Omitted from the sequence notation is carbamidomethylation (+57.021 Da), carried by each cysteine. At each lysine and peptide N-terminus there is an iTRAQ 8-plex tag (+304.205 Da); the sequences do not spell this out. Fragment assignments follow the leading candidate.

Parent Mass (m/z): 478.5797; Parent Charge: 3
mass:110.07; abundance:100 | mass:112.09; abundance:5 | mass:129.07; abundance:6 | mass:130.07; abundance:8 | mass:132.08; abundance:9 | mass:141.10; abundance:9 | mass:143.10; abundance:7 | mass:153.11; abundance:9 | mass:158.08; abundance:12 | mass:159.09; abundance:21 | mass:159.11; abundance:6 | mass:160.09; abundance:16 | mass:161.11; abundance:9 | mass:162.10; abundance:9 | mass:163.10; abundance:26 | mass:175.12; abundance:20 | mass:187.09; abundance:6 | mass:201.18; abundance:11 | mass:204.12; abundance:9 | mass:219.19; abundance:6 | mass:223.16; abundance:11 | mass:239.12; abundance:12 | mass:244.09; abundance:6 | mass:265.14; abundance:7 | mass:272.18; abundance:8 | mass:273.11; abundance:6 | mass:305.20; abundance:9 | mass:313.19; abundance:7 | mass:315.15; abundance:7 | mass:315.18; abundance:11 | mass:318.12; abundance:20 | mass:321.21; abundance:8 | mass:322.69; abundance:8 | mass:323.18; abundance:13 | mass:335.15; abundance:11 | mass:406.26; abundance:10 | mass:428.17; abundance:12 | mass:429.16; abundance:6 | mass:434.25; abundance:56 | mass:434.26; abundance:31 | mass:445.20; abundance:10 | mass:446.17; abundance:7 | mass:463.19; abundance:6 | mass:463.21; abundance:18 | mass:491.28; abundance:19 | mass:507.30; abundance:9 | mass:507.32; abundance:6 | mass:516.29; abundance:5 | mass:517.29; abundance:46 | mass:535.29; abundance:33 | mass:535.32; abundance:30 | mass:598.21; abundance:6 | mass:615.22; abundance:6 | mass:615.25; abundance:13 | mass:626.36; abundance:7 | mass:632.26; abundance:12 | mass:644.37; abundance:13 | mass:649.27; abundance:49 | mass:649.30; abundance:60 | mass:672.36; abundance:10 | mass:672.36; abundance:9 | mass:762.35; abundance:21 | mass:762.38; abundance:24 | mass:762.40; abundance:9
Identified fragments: 110.07 -> imm(H), 649.30 -> y4, 434.25 -> b1, 517.29 -> b2-H2O, 535.29 -> b2, 762.38 -> y5, 159.09 -> imm(W), 318.12 -> y2-NH3, 175.12 -> y1, 463.21 -> y3, 644.37 -> a3, 632.26 -> y4-NH3, 335.15 -> y2, 406.26 -> a1, 672.36 -> b3, 315.15 -> int. WQ, 446.17 -> y3-NH3, 507.32 -> a2, 112.09 -> imm(R-NH3)
Ranked matches:
* ETHIWQCR	0.99
Chemical formula: C55[13C]7H96N19[15N]O17S
Precursor mass error: -1.1 ppm
Explained intensity: 48%
Backbone bonds with an ion: 7 of 7
Protein's organism: Felis catus
Measured neutral mass: 1432.717 Da
Residues the ladder does not order: none

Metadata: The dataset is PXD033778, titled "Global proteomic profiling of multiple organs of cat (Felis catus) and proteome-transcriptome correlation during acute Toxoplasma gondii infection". The material is from Felis catus. Conditions of this sample: time: 7 days post-infection. Proteolysis was carried out with trypsin. The peptides were measured on TripleTOF 5600.